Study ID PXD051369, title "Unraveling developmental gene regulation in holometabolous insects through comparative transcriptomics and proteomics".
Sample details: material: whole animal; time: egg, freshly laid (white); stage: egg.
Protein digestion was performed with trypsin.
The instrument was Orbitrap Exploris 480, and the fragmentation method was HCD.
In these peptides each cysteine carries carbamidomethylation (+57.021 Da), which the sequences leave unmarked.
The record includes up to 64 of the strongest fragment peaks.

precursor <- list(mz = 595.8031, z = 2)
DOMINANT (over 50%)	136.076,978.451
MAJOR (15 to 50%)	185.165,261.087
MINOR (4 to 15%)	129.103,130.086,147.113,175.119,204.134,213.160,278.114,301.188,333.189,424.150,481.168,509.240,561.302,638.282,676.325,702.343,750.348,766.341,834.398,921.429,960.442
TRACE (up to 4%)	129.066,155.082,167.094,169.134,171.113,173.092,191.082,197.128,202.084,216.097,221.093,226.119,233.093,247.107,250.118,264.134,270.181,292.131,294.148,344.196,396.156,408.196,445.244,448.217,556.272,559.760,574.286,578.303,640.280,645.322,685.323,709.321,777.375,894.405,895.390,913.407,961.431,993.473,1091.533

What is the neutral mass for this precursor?
M = (m/z − 1.00728) × 2 = 1189.592 Da.

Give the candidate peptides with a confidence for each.
VIGSGTN(deam)LDSAR (confidence 0.99)

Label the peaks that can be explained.
978.45 -> y10+, 185.17 -> a2+, 333.19 -> y3+, 213.16 -> b2+, 834.40 -> y8+, 561.30 -> y5+, 921.43 -> y9+, 175.12 -> y1+, 960.44 -> y10-H2O+, 676.33 -> y6+, 448.22 -> y4+, 777.38 -> y7+, 1091.53 -> y11+, 961.43 -> y10-NH3+, 270.18 -> b3+, 202.08 -> internal GSG

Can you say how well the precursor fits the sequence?
The m/z should be 595.8042 in theory, so the error is -1.9 ppm.